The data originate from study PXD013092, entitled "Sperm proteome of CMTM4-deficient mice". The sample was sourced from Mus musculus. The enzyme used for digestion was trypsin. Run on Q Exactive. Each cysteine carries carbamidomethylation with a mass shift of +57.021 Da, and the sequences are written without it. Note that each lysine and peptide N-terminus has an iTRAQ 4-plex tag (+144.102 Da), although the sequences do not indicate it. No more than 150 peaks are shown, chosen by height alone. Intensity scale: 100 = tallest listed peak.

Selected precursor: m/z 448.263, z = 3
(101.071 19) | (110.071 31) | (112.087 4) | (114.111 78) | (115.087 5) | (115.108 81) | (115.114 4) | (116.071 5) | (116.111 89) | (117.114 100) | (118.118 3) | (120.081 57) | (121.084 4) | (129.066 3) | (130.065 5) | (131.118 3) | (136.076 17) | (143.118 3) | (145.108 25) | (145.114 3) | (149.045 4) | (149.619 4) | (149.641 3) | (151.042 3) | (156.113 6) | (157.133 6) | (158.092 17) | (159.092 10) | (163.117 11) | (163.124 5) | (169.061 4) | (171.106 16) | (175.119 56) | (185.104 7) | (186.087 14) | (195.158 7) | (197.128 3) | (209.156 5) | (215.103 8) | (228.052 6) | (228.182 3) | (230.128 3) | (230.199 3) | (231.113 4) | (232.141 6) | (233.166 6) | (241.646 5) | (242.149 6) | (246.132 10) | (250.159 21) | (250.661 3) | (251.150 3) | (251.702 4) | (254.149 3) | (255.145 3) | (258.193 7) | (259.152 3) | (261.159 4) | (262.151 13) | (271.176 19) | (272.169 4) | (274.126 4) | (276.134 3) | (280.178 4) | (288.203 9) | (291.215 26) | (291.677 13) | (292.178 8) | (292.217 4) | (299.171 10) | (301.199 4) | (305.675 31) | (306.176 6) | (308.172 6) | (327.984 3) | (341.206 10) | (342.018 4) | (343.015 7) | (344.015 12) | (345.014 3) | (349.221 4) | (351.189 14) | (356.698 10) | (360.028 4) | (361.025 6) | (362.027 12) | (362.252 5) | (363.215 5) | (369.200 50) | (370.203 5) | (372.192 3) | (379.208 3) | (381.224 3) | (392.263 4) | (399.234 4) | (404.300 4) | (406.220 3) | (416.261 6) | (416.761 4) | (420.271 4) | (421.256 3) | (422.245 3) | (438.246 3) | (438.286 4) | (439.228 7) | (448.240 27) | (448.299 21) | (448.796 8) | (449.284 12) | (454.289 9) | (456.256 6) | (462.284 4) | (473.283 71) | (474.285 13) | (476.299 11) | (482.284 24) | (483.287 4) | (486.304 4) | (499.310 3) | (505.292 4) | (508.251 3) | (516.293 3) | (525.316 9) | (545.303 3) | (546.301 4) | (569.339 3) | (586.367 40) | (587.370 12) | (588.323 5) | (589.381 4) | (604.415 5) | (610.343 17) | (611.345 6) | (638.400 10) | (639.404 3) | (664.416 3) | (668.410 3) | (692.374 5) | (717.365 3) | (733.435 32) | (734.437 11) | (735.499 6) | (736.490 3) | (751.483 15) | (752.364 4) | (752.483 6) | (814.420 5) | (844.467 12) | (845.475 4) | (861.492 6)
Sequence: SHLQFLGQLR
Conf.: 99%
Modifications: only the fixed ones | Cleavages seen: 9 of 9 | Source protein: Kinesin light chain 3 (Klc3, Q91W40) | Species: Mus musculus | Measured neutral mass: 1341.767 Da | Order taken from the database: none
Explained peaks: 101.071 imm(Q) | 110.071 imm(H) | 112.087 imm(R-NH3) | 114.111 reporter | 115.108 reporter | 115.114 reporter | 116.111 reporter | 117.114 reporter | 118.118 reporter+i | 120.081 imm(F) | 121.084 imm(F)+i | 145.108 cleaved tag | 158.092 y(1)-NH3 | 175.119 y(1) | 185.104 b(2)²⁺ | 186.087 internal GQ | 232.141 b(1) | 233.166 internal FL-CO | 241.646 b(3)²⁺ | 242.149 internal LQ | 251.150 internal HL | 261.159 internal FL | 271.176 y(2)-NH3 | 276.134 internal QF | 288.203 y(2) | 299.171 internal LGQ | 305.675 b(4)²⁺ | 306.176 b(4)²⁺+i | 341.206 a(2) | 351.189 b(2)-H2O | 369.200 b(2) | 370.203 b(2)+i | 379.208 b(5)²⁺ | 399.234 y(3)-NH3 | 416.261 y(3) | 454.289 a(3) | 456.256 y(4)-NH3 | 473.283 y(4) | 474.285 y(4)+i | 482.284 b(3) | 483.287 b(3)+i | 569.339 y(5)-NH3 | 586.367 y(5) | 587.370 y(5)+i | 610.343 b(4) | 611.345 b(4)+i | 733.435 y(6) | 734.437 y(6)+i | 844.467 y(7)-NH3 | 845.475 y(7)-NH3+i | 861.492 y(7)